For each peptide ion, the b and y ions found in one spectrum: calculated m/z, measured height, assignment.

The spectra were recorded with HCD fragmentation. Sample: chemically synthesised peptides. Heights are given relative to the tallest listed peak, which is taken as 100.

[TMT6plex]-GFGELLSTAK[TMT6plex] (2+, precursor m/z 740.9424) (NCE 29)
287.192, 28 "b1"
376.276, 80 "y1"
434.260, 38 "b2"
447.313, 40 "y2"
491.282, 14 "b3"
548.361, 30 "y3"
620.324, 89 "b4"
635.393, 100 "y4"
733.408, 70 "b5"
748.477, 66 "y5"
846.492, 61 "b6"
861.561, 42 "y6"
933.524, 22 "b7"
1034.572, 13 "b8"
1105.609, 16 "b9"
1194.693, 8 "y9"

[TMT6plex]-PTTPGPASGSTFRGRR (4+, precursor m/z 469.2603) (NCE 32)
175.119, 29 "y1"
397.883, 62 "y11^3+"
416.890, 2 "y12^3+"
428.271, 33 "b2"
440.249, 2 "y7^2+"
449.241, 48 "y13^3+"
468.760, 17 "y8^2+"
512.276, 58 "y9^2+"
529.318, 100 "b3"
547.794, 62 "y10^2+"
596.321, 77 "y11^2+"
624.831, 83 "y12^2+"
673.358, 29 "y13^2+"
683.393, 52 "b5"

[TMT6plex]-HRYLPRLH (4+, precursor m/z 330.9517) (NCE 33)
156.077, 100 "y1"
184.118, 18 "b1^2+"
261.661, 9 "y4^2+"
262.169, 58 "b2^2+"
269.161, 16 "y2"
318.859, 5 "y7^3+"
343.700, 26 "b3^2+"
351.549, 77 "b6^3+"
367.229, 19 "b1"
400.242, 50 "b4^2+"
425.262, 12 "y3"
477.785, 8 "y7^2+"
522.315, 63 "y4"
523.330, 20 "b2"

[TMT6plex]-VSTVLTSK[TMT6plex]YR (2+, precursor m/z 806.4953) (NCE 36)
175.119, 51 "y1"
329.239, 100 "b1"
338.182, 12 "y2"
416.271, 41 "b2"
517.318, 42 "b3"
616.387, 38 "b4"
637.908, 17 "b8^2+"
642.380, 13 "y9^2+"
719.440, 15 "b9^2+"
729.471, 33 "b5"
782.472, 18 "y4"
830.518, 13 "b6"
883.520, 29 "y5"
996.604, 41 "y6"
1095.672, 19 "y7"
1196.720, 21 "y8"
1283.752, 68 "y9"
1437.872, 17 "b9"

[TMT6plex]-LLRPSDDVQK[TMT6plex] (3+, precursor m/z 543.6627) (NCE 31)
306.723, 14 "b3^2+"
376.276, 14 "y1"
456.279, 50 "b6^2+"
504.334, 21 "y2"
513.793, 100 "b7^2+"
603.403, 50 "y3"
718.430, 29 "y4"
1017.541, 7 "y7"

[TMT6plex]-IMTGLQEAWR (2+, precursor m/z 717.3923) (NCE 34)
175.119, 81 "y1"
343.254, 100 "b1"
345.172, 5 "y5^2+"
361.198, 10 "y2"
432.235, 58 "y3"
474.295, 37 "b2"
561.278, 4 "y4"
575.342, 17 "b3"
632.364, 24 "b4"
689.337, 6 "y5"
745.448, 28 "b5"
802.421, 3 "y6"
859.442, 16 "y7"
873.507, 16 "b6"
960.490, 22 "y8"
1002.549, 28 "b7"
1073.586, 26 "b8"
1091.530, 47 "y9"
1259.666, 6 "b9"

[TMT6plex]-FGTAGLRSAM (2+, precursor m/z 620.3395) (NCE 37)
150.058, 26 "y1"
221.095, 11 "y2"
308.127, 3 "y3"
377.239, 27 "b1"
434.260, 12 "b2"
464.229, 5 "y4"
466.779, 56 "b7^2+"
510.295, 15 "b8^2+"
535.308, 31 "b3"
545.814, 16 "b9^2+"
577.313, 2 "y5"
634.334, 11 "y6"
663.366, 100 "b5"
705.371, 15 "y7"
776.450, 42 "b6"
806.419, 11 "y8"
863.440, 67 "y9"

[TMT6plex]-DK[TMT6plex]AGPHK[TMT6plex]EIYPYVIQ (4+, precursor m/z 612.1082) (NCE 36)
147.076, 27 "y1"
260.160, 12 "y2"
345.197, 3 "b1"
351.731, 1 "b2^2+"
387.250, 1 "b3^2+"
415.760, 3 "b4^2+"
464.287, 1 "b5^2+"
474.633, 4 "b7^3+"
517.647, 27 "b8^3+"
532.816, 3 "b6^2+"
555.341, 39 "b9^3+"
609.696, 100 "b10^3+"
642.047, 31 "b11^3+"
696.401, 83 "b12^3+"
729.424, 24 "b13^3+"
775.967, 6 "b8^2+"
832.509, 8 "b9^2+"
836.967, 2 "y12^2+"
914.040, 12 "b10^2+"
962.567, 2 "b11^2+"
1044.098, 8 "b12^2+"
1093.632, 2 "b13^2+"

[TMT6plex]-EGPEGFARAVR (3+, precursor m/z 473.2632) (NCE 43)
175.119, 62 "y1"
251.166, 2 "y4^2+"
274.187, 5 "y2"
286.685, 3 "y5^2+"
345.224, 18 "y3"
359.213, 26 "b1"
360.219, 9 "y6^2+"
388.730, 17 "y7^2+"
416.234, 100 "b2"
501.778, 2 "y9^2+"
530.288, 7 "y10^2+"
537.282, 3 "b8^2+"
572.801, 2 "b9^2+"
622.335, 2 "b10^2+"
642.330, 12 "b4"
699.351, 14 "b5"
776.453, 1 "y7"
917.457, 1 "b7"
1059.569, 2 "y10"

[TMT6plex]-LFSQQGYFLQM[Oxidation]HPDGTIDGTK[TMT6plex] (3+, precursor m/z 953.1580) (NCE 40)
325.190, 3 "y4^2+"
343.254, 44 "b1"
376.276, 52 "y1"
477.323, 11 "y2"
490.323, 37 "b2"
534.345, 100 "y3"
577.355, 26 "b3"
649.372, 38 "y4"
705.413, 41 "b4"
762.456, 17 "y5"
833.472, 36 "b5"
863.504, 5 "y6"
890.493, 84 "b6"
920.525, 37 "y7"
1035.552, 14 "y8"
1053.557, 73 "b7"
1132.605, 49 "y9"
1184.576, 3 "y19^2+"
1200.625, 49 "b8"
1269.664, 4 "y10"
1313.709, 22 "b9"
1441.768, 11 "b10"

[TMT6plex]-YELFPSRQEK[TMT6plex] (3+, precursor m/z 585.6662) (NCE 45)
317.192, 2 "y3^2+"
376.276, 35 "y1"
393.234, 25 "b1"
395.243, 2 "y4^2+"
487.285, 8 "y6^2+"
505.318, 17 "y2"
522.276, 100 "b2"
560.819, 2 "y7^2+"
617.361, 7 "y8^2+"
633.377, 14 "y3"
635.360, 61 "b3"
681.883, 2 "y9^2+"
782.429, 28 "b4"
966.513, 4 "b6"
973.563, 9 "y6"
1120.631, 4 "y7"

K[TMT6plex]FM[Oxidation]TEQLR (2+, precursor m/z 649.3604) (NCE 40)
175.119, 100 "y1"
288.203, 12 "y2"
416.262, 41 "y3"
505.334, 53 "b2"
545.304, 53 "y4"
646.352, 18 "y5"
652.369, 6 "b3"
882.459, 6 "b5"

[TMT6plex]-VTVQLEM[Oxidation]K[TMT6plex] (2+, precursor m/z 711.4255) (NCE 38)
329.239, 100 "b1"
376.276, 46 "y1"
430.286, 75 "b2"
523.311, 11 "y2"
529.355, 54 "b3"
652.354, 9 "y3"
657.413, 99 "b4"
765.438, 7 "y4"
770.497, 42 "b5"
893.496, 7 "y5"
899.540, 41 "b6"
992.565, 3 "y6"
1093.612, 7 "y7"